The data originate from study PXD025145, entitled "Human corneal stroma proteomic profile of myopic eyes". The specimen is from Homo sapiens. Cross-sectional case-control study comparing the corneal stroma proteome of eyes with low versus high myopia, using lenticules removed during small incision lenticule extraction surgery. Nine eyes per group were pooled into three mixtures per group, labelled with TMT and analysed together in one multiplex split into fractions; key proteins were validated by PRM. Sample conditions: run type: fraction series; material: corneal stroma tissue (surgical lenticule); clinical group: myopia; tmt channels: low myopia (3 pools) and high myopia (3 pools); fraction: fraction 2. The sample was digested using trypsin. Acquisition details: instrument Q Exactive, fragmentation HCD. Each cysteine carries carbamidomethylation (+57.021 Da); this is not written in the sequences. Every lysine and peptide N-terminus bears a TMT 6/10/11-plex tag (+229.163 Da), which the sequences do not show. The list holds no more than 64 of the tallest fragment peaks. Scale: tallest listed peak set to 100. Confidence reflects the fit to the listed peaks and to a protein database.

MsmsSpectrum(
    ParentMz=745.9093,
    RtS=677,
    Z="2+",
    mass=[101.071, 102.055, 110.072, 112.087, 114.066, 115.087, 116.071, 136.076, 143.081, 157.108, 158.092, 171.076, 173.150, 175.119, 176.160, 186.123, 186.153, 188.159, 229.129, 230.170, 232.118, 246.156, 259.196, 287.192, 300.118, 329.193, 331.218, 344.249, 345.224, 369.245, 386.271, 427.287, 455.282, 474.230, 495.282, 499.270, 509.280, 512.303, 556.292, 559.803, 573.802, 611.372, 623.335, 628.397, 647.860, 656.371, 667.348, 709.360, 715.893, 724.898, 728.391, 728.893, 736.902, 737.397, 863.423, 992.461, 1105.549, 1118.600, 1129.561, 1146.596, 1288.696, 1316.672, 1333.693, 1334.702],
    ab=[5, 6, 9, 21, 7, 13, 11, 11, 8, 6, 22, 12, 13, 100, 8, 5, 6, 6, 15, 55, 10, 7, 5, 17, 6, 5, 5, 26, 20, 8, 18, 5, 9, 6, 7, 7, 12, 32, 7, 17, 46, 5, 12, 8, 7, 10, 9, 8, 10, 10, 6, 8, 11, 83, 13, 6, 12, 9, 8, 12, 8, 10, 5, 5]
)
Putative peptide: RLESSSQEVAR (0.99)
Mods: only the fixed ones | Formula: C58[13C]4H108N19[15N]O22 | Theoretical neutral mass: 1489.8052 Da | Mass error: -0.7 ppm | Share of listed intensity explained: 57% | Backbone bonds with an ion: 7 of 10 | Protein match: Myocilin (MYOC, Q99972) | Location: 169-179 | Organism: Homo sapiens
Fragment ions:
  101.071 imm(Q)
  102.055 imm(E)
  112.087 imm(R-17)
  157.108 y_1-18
  158.092 y_1-17
  175.119 y_1
  229.129 y_2-17
  230.170 intact tag
  246.156 y_2
  345.224 y_3
  386.271 b_1
  509.280 b_7^2
  573.802 b_8^2
  611.372 b_3-17
  623.335 b_9^2
  628.397 b_3
  736.902 precursor-18^2
  737.397 precursor-17^2
  863.423 y_8
  992.461 y_9
  1105.549 y_10
  1118.600 a_8
  1129.561 b_8-17
  1146.596 b_8